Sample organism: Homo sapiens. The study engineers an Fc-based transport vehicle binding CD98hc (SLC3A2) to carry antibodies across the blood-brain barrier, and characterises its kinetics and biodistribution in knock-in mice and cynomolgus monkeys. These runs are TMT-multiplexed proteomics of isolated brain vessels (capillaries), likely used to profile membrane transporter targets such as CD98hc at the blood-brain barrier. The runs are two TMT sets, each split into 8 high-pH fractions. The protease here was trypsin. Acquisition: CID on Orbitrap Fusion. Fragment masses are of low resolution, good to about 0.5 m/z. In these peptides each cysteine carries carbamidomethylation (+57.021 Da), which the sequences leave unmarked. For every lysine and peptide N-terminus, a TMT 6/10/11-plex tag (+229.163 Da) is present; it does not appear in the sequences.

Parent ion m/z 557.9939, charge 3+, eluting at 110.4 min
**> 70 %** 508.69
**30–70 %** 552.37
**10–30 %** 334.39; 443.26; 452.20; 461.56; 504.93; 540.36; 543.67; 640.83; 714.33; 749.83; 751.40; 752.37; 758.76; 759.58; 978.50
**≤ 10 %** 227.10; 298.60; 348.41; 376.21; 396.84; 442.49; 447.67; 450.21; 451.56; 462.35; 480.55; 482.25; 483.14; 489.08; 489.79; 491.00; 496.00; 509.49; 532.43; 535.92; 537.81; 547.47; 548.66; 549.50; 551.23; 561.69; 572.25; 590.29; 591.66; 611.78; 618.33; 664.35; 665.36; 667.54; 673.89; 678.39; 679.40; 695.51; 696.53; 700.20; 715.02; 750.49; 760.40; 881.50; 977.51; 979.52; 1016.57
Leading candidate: RLPVPESITGFAR, probability 99%
PTMs: only the fixed ones
Elemental formula: C73[13C]4H127N20[15N]O20
Calculated mass: 1670.9671 Da
Mass error: -4.3 ppm
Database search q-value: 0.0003
Matched peaks: y4 = 450.21, b6-H2O++ = 452.20, b6++ = 461.56, b2-NH3 = 482.25, b2-NH3 isotope = 483.14, b7++ = 504.93, y5 = 551.23, b10++ = 640.83, y6 = 664.35, b4-NH3 = 678.39, b4 = 695.51, b11++ = 714.33, b12++ = 749.83, y7 = 751.40, y9 = 977.51